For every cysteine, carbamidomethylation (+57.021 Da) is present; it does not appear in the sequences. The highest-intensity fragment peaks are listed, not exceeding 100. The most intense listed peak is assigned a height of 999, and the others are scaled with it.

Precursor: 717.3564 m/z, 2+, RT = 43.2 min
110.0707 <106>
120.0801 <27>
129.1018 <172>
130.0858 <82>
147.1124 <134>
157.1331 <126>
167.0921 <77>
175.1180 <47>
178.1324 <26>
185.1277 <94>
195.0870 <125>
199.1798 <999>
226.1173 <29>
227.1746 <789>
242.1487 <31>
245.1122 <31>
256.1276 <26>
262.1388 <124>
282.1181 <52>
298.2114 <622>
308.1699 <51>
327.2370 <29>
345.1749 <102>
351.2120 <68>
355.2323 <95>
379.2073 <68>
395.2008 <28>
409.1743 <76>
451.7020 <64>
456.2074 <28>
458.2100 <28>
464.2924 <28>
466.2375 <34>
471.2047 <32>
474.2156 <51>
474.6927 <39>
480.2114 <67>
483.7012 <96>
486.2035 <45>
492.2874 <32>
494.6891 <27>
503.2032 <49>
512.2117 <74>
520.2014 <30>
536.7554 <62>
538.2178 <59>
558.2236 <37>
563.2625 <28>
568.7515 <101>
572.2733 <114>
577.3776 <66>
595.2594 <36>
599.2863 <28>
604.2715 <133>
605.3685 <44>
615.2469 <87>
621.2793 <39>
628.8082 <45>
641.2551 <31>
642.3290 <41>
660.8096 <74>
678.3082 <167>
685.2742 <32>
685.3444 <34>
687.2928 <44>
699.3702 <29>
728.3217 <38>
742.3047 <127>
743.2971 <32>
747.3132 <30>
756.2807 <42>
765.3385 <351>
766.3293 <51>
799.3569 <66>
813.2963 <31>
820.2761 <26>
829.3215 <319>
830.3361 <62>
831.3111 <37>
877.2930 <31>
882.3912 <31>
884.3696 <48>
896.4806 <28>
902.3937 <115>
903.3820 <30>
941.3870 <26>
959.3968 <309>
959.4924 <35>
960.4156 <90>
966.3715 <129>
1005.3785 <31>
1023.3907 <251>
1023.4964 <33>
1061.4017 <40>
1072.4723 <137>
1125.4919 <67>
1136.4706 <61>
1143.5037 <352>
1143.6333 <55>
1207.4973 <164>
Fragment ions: 147.1124: y1+ +K, 262.1388: y2+ +D, 409.1743: y3+ +M(ox), 538.2178: y4+ +E, 742.3047: y6+ +GF, 483.7012: y8++ +HS, 512.2117: y9++ +G, 568.7515: y10++ +L, 604.2715: y11++ +A, 660.8096: y12++ +I, 227.1746: b2+ +II, 298.2114: b3+ +A, 605.3685: b6+ +LGH, 129.1018: y1-H2O+, 130.0858: y1-NH3+, 245.1122: y2-NH3+, 345.1749: y3-CH4SO+, 474.2156: y4-CH4SO+, 520.2014: y4-H2O+, 678.3082: y6-CH4SO+, 765.3385: y7-CH4SO+, 902.3937: y8-CH4SO+, 451.7020: y8-CH4SO++, 474.6927: y8-H2O++, 480.2114: y9-CH4SO++, 503.2032: y9-H2O++, 536.7554: y10-CH4SO++, 572.2733: y11-CH4SO++, 199.1798: a2+, 577.3776: a6+, 157.1331: int(IA-CO), 167.0921: int(GH-CO), 185.1277: int(IA), 195.0870: int(GH), 242.1487: int(ALG), 282.1181: int(GHS), 308.1699: int(LGH), 355.2323: int(IALG), 379.2073: int(ALGH), 395.2008: int(LGHS), 110.0707: imm. H, 120.0801: imm. F
Sequence: IIALGHSGFEM(ox)DK
Confidence: very strong
Modifications: oxidation on M11 | Elemental formula: C63H100N16O20S | Calculated monoisotopic mass: 1432.7021 Da | Precursor mass error: -2.7 ppm | Intensity explained: 62% | Bonds covered: 11 of 12 | From protein: 5'-nucleotidase (NT5E, P21589) | Position in protein: 215-227 | Taxon: Homo sapiens | Observed mass: 1432.698 Da | Residues whose order the peaks leave open: G8-F9

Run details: Origin (species): Homo sapiens. The digest was prepared with trypsin. Ions fragmented via HCD.